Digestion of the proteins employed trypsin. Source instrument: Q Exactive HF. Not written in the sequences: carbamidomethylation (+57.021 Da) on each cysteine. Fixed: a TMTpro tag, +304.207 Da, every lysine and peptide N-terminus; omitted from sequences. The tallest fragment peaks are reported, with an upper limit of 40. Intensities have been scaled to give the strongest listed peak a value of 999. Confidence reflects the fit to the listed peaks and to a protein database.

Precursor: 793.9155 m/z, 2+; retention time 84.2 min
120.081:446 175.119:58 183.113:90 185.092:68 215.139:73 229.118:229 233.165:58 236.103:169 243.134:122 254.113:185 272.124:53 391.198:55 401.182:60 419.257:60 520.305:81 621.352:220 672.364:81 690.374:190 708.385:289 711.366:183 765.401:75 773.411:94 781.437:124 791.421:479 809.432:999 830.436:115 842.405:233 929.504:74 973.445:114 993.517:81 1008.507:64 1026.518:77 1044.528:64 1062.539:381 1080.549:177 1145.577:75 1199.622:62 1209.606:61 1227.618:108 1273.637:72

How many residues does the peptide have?
Peptide length = 12 residues.

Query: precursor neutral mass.
Take the m/z, subtract 1.00728, multiply what remains by 2, and you get 1585.816 Da.

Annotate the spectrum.
| m/z | ion |
|---|---|
| 419.257 | b1 +N |
| 520.305 | b2 +T |
| 621.352 | b3 +T |
| 708.385 | b4 +S |
| 809.432 | b5 +T |
| 993.517 | b7 +PS |
| 1080.549 | b8 +S |
| 1227.618 | b9 +F |
| 229.118 | y2-H2O |
| 690.374 | b4-H2O |
| 791.421 | b5-H2O |
| 1062.539 | b8-H2O |
| 1209.606 | b9-H2O |
| 781.437 | a5 |
| 1199.622 | a9 |
| 185.092 | int. PS |
| 215.139 | int. LE-CO |
| 243.134 | int. LE |
| 254.113 | int. PSS-H2O |
| 272.124 | int. PSS |
| 120.081 | F immonium |

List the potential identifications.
{"NTTSTPSSFLEV": "high, 99%"}

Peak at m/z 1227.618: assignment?
m/z 1227.618: b9, the first 9 residues (NTTSTPSSF), charge 1+.

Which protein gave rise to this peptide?
Calcium-transporting ATPase type 2C member 1 (Atp2c1, Q64566), residues 908 to 919.